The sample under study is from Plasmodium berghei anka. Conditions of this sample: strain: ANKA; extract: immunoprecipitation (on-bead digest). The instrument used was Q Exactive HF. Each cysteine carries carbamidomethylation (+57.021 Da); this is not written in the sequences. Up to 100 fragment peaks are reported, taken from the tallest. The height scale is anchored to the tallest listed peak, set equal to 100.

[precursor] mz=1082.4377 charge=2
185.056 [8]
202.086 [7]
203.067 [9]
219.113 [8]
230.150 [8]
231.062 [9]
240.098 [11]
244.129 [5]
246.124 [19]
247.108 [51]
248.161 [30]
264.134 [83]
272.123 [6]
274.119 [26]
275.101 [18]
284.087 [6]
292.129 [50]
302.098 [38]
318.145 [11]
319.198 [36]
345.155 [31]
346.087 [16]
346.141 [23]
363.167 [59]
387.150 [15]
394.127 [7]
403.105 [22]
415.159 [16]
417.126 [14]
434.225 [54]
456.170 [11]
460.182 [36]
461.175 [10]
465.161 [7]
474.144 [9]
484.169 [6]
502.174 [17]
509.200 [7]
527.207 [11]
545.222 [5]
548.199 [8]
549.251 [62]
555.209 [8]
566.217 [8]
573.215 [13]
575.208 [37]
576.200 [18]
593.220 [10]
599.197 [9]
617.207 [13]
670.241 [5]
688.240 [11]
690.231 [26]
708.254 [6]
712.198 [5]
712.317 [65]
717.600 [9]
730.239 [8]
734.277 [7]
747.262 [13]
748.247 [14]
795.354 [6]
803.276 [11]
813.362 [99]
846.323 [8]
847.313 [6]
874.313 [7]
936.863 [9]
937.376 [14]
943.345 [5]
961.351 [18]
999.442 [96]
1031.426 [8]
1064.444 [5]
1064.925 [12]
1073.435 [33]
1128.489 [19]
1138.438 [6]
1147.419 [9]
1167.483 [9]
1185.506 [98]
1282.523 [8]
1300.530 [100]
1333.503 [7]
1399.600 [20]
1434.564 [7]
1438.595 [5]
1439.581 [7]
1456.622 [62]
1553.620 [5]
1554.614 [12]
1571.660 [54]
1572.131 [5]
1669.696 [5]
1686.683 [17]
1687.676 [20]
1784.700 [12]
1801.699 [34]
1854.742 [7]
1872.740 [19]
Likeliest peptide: QYAN[+0.9840]DN[+0.9840]GVDGEWTYDDATK
Match confidence: 99%
Modifications: deamidation on N4 and deamidation on N6; Mass error: +2.6 ppm; Matched intensity: 78%; Precursor neutral mass: 2162.861 Da; Stretches of unproven order: Q1-Y2, T18-K19
Identified fragments: 203.067 is internal N[+0.9840]D-CO | 230.150 is y2-H2O | 231.062 is internal N[+0.9840]D | 248.161 is y2 | 264.134 is a2 | 272.123 is internal N[+0.9840]GV | 274.119 is b2-H2O | 275.101 is b2-NH3 | 292.129 is b2 | 302.098 is internal AN[+0.9840]D | 319.198 is y3 | 345.155 is b3-H2O | 346.087 is internal N[+0.9840]DN[+0.9840] | 346.141 is b3-NH3 | 363.167 is b3 | 387.150 is internal DN[+0.9840]GV | 394.127 is internal YDD | 403.105 is internal N[+0.9840]DN[+0.9840]G | 417.126 is internal AN[+0.9840]DN[+0.9840] | 434.225 is y4 | 460.182 is b4-H2O | 465.161 is internal YAN[+0.9840]D | 549.251 is y5 | 566.217 is internal WTYD | 575.208 is b5-H2O | 593.220 is b5 | 690.231 is b6-H2O | 708.254 is b6 | 712.317 is y6 | 747.262 is b7-H2O | 748.247 is b7-NH3 | 795.354 is y7-H2O | 813.362 is y7 | 846.323 is b8-H2O | 847.313 is b8-NH3 | 961.351 is b9-H2O | 999.442 is y8 | 1073.435 is precursor-H2O(2+) | 1128.489 is y9 | 1147.419 is b11-H2O | 1167.483 is y10-H2O | 1185.506 is y10 | 1282.523 is y11-H2O | 1300.530 is y11 | 1333.503 is b12-H2O | 1399.600 is y12 | 1456.622 is y13 | 1554.614 is y14-NH3 | 1571.660 is y14 | 1686.683 is y15 | 1687.676 is y15 M+1 | 1801.699 is y16 | 1854.742 is y17-H2O | 1872.740 is y17